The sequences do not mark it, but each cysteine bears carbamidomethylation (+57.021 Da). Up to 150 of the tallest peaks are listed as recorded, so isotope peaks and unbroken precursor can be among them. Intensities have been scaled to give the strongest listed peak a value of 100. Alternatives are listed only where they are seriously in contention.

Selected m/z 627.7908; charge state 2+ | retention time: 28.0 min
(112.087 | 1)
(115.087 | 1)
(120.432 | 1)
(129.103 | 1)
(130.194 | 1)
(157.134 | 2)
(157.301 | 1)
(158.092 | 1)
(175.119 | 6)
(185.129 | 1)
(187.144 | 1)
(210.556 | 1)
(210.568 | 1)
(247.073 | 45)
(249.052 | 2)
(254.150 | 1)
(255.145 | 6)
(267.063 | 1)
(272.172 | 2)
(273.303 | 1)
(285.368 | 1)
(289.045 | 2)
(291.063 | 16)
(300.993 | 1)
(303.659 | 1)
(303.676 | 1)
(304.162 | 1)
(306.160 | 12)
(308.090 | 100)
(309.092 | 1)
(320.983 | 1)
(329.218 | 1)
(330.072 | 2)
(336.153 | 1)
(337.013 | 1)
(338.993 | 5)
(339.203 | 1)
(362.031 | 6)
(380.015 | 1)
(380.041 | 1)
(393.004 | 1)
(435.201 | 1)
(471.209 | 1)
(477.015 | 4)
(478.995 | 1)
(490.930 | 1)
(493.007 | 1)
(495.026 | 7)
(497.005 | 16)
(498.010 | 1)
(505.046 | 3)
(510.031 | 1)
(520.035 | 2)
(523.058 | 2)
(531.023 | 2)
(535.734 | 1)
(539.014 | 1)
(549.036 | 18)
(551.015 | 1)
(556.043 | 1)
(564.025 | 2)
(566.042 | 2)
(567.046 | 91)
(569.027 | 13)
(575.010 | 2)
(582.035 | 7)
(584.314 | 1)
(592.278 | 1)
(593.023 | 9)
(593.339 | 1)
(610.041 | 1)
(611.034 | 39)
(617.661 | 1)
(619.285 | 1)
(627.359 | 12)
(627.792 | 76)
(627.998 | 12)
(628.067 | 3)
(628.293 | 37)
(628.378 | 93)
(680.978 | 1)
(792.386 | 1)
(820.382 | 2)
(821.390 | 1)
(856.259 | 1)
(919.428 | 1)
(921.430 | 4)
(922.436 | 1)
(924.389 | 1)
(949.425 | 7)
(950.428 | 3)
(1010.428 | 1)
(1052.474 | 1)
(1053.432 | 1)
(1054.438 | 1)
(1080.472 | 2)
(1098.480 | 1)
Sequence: ALEQQVEEMR with a sodium ion in place of a proton (+21.982 Da); the site is not settled (prob. 0.25)
Annotated peaks: y1 +R = 175.119, y2 +M = 306.160, y3 +E = 435.201, y7 = 919.428, y8++ +E[+21.9819] = 535.734, b2 +AL = 185.129, b3 +E[+21.9819] = 336.153, b7 = 820.382, b8 +E = 949.425, b9 +M = 1080.472, y1-NH3 = 158.092, y8-NH3 = 1053.432, a2 = 157.134, a7 = 792.386, a8 = 921.430, a9 = 1052.474, prec++ = 627.792, immonium R-NH3 = 112.087, prec++ isotope = 628.293, b7 isotope = 821.390, a8 isotope = 922.436, b8 isotope = 950.428, y8-NH3 isotope = 1054.438

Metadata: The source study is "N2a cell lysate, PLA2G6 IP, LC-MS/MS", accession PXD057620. In terms of species, the sample is from Mus musculus. Sample details: strain: N2a; material: cell lysate; treatment: PLA2G6 antibody pull-down; medium: DMEM with 10% fetal bovine serum; extract: co-immunoprecipitation, in-gel trypsin digest. For digestion, trypsin was used. The peptide ions were fragmented by HCD; the mass spectrometer was Q Exactive.